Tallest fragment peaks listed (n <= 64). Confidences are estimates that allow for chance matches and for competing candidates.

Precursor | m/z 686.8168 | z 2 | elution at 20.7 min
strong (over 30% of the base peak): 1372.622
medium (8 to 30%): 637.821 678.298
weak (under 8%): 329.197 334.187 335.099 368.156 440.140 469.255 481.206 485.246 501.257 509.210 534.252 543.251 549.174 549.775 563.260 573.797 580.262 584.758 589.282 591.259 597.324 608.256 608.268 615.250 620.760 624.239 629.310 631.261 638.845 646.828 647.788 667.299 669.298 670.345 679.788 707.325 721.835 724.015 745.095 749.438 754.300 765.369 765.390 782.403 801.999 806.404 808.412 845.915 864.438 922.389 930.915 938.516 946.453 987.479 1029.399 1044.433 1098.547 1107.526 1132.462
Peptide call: NC(+57.02)PHVVVGT(+79.97)PGR
Reliability: 0.99
Lower-ranked matches: none
Theoretical neutral mass: 1371.6119 Da; Explained intensity: 61%; Cleavages seen: 7 of 11; Protein's organism: Homo sapiens
Explained peaks:
y3: 329.197
PHV internal: 334.187
y5-H3PO4: 469.255
y9^2+: 501.257
y10^2+: 549.775
b5: 608.256
p-H3PO4^2+: 637.821
p-NH3^2+: 678.298
b6: 707.325
y7: 765.369
b7: 806.404
y8: 864.438
b9-H3PO4: 946.453
b9: 1044.433
y10: 1098.547
p: 1372.622

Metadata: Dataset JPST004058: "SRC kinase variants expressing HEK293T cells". The material is from Homo sapiens. Lysate digested with EasyPep Mini kit; phosphopeptides enriched with High-Select TiO2 kit; LC-MS/MS. Sample conditions: strain: HEK293T; material: cell lysate; extract: TiO2 phosphopeptide enrichment; genotype: GFP only (control). Protease for the digest: trypsin.